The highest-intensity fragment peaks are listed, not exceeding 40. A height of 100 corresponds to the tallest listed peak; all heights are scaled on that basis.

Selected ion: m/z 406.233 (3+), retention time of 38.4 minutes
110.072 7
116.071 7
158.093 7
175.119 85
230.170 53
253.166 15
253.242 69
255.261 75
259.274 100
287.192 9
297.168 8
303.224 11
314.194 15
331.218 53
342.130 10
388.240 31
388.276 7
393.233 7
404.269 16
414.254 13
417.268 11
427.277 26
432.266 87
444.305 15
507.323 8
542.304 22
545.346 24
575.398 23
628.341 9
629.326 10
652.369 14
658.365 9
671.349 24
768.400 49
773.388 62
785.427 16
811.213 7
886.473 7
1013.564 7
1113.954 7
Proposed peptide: [TMT6plex]-TTPEDLRR (prob. 99%)
PTMs: a TMT 6/10/11-plex tag on the N-terminus
Formula: C48[13C]4H90N15[15N]O17
Share of listed intensity explained: 56%
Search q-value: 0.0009
Order taken from the database: P3-E4
Peak annotations: y1-NH3 = 158.093; y1 = 175.119; tag ion = 230.170; a1 = 303.224; y2-NH3 = 314.194; b1 = 331.218; internal-PED = 342.130; a2 = 404.269; b2-H2O = 414.254; y3-NH3 = 427.277; b2 = 432.266; y3 = 444.305; y4-NH3 = 542.304; b4 = 658.365; y5-NH3 = 671.349; y6-NH3 = 768.400; b5 = 773.388; y6 = 785.427; b6 = 886.473

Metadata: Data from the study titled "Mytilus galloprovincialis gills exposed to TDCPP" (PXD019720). In terms of species, the sample is from Mytilus galloprovincialis. Peptides were generated by digestion with trypsin. The data come from LTQ Orbitrap Elite.